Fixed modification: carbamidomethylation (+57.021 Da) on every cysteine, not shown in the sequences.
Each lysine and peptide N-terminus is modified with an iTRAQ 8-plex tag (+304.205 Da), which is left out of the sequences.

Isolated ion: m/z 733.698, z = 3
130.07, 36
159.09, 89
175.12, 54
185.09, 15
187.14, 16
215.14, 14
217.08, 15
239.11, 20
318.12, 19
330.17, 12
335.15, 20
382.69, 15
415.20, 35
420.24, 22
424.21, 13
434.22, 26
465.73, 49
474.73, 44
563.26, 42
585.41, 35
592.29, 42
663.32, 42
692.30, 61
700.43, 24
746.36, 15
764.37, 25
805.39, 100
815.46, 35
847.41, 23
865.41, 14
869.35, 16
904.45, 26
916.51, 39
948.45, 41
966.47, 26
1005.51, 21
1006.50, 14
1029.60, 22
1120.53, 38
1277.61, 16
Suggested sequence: DGDATTTIDTVLEEVCR (prob. 0.99)
Elemental formula: C83[13C]7H151N24[15N]O36S; Calculated mass: 2198.0679 Da; Explained intensity: 59%; Backbone bonds with an ion: 15 of 16; Measured neutral mass: 2198.072 Da
Fragment ions:
* 175.12 = y1
* 187.14 = internal TI-CO
* 215.14 = internal TI
* 217.08 = internal DT
* 318.12 = y2-NH3
* 330.17 = internal TID
* 335.15 = y2
* 420.24 = b1
* 434.22 = y3
* 563.26 = y4
* 592.29 = b3
* 663.32 = b4
* 692.30 = y5
* 746.36 = b5-H2O
* 764.37 = b5
* 805.39 = y6
* 847.41 = b6-H2O
* 865.41 = b6
* 904.45 = y7
* 948.45 = b7-H2O
* 966.47 = b7
* 1005.51 = y8
* 1120.53 = y9
* 1277.61 = b10-H2O

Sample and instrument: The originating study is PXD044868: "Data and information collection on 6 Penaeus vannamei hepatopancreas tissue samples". Sampled organism(s): Penaeus vannamei. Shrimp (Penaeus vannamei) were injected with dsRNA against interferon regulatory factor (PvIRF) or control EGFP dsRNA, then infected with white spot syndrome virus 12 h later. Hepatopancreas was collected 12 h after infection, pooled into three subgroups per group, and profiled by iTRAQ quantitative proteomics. Conditions of this sample: material: hepatopancreas; treatment: white spot syndrome virus infection; time: 12 h post infection. Proteins were cut into peptides with trypsin. Data acquired on Q Exactive HF.